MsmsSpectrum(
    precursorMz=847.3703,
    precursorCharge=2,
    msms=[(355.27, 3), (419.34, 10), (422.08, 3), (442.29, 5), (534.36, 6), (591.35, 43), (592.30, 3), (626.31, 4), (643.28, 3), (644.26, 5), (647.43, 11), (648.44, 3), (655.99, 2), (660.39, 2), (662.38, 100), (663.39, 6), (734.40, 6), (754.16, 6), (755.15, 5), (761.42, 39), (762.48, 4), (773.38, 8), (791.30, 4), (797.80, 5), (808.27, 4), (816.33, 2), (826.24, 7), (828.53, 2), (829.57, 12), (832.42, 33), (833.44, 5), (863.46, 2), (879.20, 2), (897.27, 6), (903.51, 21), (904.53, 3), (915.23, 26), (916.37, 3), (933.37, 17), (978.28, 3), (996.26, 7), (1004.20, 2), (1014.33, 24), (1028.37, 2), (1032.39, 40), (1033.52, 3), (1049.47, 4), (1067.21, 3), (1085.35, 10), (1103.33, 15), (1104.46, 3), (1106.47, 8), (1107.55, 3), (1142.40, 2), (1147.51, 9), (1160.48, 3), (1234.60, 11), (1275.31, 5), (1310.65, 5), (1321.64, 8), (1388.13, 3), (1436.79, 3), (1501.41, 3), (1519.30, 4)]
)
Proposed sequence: EGADSSDEAAVAGDIMR, probability 99%
Chemical formula: C66H108N20O30S
Calculated mass: 1692.7261 Da
Share of listed intensity explained: 77%
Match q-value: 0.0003
Precursor neutral mass: 1692.726 Da
Fragment ions:
662.38	y6
591.35	y5
1032.39	b11 or y10
761.42	y7
832.42	y8
915.23	b10-18
1014.33	b11-18
903.51	y9
933.37	b10
1103.33	b12
1234.60	y12
1085.35	b12-18
419.34	y3
1147.51	y11
773.38	b8-18
1321.64	y13
534.36	y4
663.39	y6+i
442.29	b5-18
644.26	b7-18
833.44	y8+i
762.48	y7+i
791.30	b8
592.30	y5+i
355.27	b4-18
1160.48	b13
904.53	y9+i
1104.46	b12+i
916.37	b10-18+i
1436.79	y14
1142.40	b13-18

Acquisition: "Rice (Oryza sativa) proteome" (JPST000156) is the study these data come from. The sample comes from Oryza sativa. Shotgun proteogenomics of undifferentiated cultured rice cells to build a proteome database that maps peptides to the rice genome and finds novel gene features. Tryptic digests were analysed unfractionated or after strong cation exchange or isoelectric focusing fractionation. Conditions of this sample: material: undifferentiated cultured cells; extract: tryptic digest. The digestion used trypsin. Recorded on LTQ Orbitrap. Expect fragment mass errors of up to 0.5 m/z.